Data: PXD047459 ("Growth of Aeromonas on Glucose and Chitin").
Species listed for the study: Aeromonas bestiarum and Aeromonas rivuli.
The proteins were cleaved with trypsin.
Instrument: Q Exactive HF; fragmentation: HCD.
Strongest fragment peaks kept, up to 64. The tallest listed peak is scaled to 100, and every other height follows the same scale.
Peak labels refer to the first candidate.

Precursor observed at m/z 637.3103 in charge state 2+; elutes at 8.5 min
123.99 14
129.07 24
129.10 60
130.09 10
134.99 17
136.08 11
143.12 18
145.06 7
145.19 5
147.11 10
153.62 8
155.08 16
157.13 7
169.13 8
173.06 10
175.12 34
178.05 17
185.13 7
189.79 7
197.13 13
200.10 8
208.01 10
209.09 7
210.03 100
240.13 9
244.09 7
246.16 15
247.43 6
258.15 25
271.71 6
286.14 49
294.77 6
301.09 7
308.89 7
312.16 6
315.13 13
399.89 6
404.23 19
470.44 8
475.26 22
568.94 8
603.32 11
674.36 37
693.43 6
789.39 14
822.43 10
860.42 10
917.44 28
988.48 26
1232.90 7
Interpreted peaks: 175.12 -> y(1) | 246.16 -> y(2) | 404.23 -> y(4) | 475.26 -> y(5) | 603.32 -> y(6) | 674.36 -> y(7) | 789.39 -> y(8) | 860.42 -> y(9) | 917.44 -> y(10) | 988.48 -> y(11) | 173.06 -> b(2) | 286.14 -> b(3) | 145.06 -> a(2) | 258.15 -> a(3) | 200.10 -> int(AGA) | 244.09 -> int(GAD) | 315.13 -> int(DAQ)
Top candidate: DGIAGADAQAGTAR
Confidence: 0.99
Elemental formula: C50H84N18O21; Cleavages seen: 11 of 13; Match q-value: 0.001; Residues the ladder does not order: D1-G2, G11-T12